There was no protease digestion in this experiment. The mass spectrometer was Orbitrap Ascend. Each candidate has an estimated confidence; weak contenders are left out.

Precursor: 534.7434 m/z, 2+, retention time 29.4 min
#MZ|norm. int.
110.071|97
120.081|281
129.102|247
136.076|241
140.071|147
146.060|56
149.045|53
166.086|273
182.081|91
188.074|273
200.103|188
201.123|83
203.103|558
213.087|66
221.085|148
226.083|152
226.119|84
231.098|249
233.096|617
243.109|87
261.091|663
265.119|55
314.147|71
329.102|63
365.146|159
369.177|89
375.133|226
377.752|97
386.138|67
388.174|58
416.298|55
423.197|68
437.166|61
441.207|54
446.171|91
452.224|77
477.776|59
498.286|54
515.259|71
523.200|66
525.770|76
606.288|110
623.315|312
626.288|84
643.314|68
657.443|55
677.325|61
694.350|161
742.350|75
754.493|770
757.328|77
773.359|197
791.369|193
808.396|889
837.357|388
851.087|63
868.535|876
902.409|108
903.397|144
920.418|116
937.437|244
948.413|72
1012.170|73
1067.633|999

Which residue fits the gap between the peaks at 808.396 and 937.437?
The gap equals 129.041 and corresponds to glutamate (E), which has a residue mass of 129.043.

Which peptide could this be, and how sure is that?
MENASKNQF - almost certain

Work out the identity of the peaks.
m/z 808.396: y7+
m/z 261.091: b2+
m/z 233.096: a2+
m/z 623.315: y5+
m/z 120.081: F immonium
m/z 166.086: y1+
m/z 937.437: y8+
m/z 375.133: b3+
m/z 791.369: y7-NH3+
m/z 694.350: y6+
m/z 903.397: b8+
m/z 920.418: y8-NH3+
m/z 606.288: y5-NH3+
m/z 446.171: b4+
m/z 757.328: b7-H2O+
m/z 677.325: y6-NH3+
m/z 388.174: b7++

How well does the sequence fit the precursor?
theoretical_mz=534.7426; error=+1.5 ppm.

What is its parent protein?
Folliculin-interacting protein 1 (FNIP1, Q8TF40), residues 443 to 451.

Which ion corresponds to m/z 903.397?
The signal at m/z 903.397 corresponds to b8+, namely the first 8 residues (MENASKNQ), charge 1+.

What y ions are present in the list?
y1, y5, y6, y7 and y8.